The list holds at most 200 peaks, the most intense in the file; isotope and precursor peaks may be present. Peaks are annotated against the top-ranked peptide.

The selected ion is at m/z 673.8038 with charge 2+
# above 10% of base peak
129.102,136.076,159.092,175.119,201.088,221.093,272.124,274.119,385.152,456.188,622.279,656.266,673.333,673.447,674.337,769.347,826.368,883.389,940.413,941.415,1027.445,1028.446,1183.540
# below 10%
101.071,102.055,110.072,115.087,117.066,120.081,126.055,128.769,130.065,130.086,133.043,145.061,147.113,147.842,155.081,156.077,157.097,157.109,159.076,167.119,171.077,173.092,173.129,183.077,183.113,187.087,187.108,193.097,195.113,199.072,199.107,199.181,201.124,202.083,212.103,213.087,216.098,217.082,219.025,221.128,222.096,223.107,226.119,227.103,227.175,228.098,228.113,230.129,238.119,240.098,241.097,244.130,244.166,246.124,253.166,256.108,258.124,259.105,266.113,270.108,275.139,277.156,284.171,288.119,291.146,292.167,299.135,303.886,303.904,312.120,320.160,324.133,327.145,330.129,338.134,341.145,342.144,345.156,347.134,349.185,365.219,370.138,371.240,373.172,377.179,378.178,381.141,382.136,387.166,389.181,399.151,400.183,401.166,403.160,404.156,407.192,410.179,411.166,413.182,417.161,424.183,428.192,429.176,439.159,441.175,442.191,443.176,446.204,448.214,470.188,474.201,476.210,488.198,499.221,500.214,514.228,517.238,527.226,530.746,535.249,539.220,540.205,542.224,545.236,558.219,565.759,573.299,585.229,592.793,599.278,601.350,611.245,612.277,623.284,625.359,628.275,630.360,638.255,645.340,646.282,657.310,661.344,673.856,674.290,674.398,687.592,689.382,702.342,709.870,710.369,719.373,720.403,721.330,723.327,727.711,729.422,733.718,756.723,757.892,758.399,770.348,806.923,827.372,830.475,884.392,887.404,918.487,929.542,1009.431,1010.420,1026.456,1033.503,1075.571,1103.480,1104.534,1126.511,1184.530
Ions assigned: y1 = 175.119, y3 = 377.179, y4 = 448.214, y5 = 535.249, y6 = 622.279, y7 = 769.347, y8 = 826.368, y9 = 883.389, y10 = 940.413, y11 = 1027.445, y11^2 = 514.228, y12 = 1126.511, y13 = 1183.540, b2 = 221.093, b3 = 320.160, b4 = 407.192, y1-18 = 157.109, y5-18 = 517.238, y11-18 = 1009.431, y11-17 = 1010.420, b4-18 = 389.181, b5-18 = 446.204, a2 = 193.097, a3 = 292.167, internal-SG-28 = 117.066, internal-GV-28 = 129.102, internal-SG = 145.061, internal-GV = 157.097, internal-SA = 159.076, internal-VS = 187.108, internal-SGG = 202.083, internal-GVS-18 = 226.119, internal-GVS = 244.130, internal-SGGG = 259.105, imm F = 120.081, imm Y = 136.076, b2 isotope = 222.096, y6 isotope = 623.284, y7 isotope = 770.348, y8 isotope = 827.372, y9 isotope = 884.392, y10 isotope = 941.415, y11 isotope = 1028.446
Interpretation: YGVSGGGFSSASN[+0.9840]R
Est. probability: 99%
Mods: deamidation on N13
Molecular formula: C56H83N17O22
Mass error: +2.4 ppm
Share of listed intensity explained: 43%
Bond coverage: 12 of 13
Source protein: Keratin, type II cytoskeletal 3 (KRT3, P12035)
Location: 597-610
Organism: Homo sapiens

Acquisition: Species: Homo sapiens. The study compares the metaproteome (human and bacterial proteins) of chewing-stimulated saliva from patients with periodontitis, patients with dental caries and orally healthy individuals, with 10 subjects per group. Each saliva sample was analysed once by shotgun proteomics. The sample: material: stimulated saliva; extract: LysC and trypsin digest; method: nano-LC C18 reversed phase, Q Exactive HF, top12 DDA HCD. The enzyme used for digestion was trypsin. Fragmentation: HCD.